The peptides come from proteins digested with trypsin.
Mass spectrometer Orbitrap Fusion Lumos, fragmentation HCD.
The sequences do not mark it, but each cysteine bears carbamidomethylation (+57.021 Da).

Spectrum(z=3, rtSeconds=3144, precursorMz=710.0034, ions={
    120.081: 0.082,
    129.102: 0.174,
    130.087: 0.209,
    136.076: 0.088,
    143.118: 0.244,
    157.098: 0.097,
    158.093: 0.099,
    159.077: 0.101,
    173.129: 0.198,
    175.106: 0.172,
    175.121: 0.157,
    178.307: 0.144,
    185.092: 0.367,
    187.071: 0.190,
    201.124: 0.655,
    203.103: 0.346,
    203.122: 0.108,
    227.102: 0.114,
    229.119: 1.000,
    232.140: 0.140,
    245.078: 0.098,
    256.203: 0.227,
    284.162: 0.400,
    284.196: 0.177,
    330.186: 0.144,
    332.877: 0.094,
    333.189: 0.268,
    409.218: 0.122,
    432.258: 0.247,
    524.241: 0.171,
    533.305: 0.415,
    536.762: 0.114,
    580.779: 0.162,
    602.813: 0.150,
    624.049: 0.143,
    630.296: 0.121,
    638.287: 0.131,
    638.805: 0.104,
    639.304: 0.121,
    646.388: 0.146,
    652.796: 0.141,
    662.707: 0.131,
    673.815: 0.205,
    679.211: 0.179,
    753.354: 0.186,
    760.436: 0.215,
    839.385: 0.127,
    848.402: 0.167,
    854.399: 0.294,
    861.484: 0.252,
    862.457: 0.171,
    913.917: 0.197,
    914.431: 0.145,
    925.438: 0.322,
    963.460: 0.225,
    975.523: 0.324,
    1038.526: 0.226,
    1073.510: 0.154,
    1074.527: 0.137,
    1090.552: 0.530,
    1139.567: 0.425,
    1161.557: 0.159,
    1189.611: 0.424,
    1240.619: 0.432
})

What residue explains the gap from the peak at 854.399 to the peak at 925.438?
Taking the difference yields 71.039, in agreement with alanine (A), residue mass 71.037.

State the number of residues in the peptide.
Its length is 20 residues.

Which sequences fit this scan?
TTVMSGSSHTTLATNTESFR, 99%

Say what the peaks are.
- Imm-F, 120.081
- y1-NH3, 158.093
- a2, 175.106
- y1, 175.121
- b2-H2O, 185.092
- b2, 203.103
- b3-H2O, 284.162
- y3, 409.218
- y5, 639.304
- y6, 753.354
- y16-H2O 2+, 839.385
- y16 2+, 848.402
- y7, 854.399
- y17 2+, 913.917
- y8, 925.438
- y18 2+, 963.460
- y9, 1038.526
- y10, 1139.567
- y11, 1240.619
Likely co-fragmented peptide: VEVDNTNLTVTGR, charge 2, m/z 709.37; its peaks: b2 229.119, y2 232.140, y3 333.189, y4 432.258, y5 533.305, y6 646.388, y7 760.436, y8 861.484, y9 975.523, y10 1090.552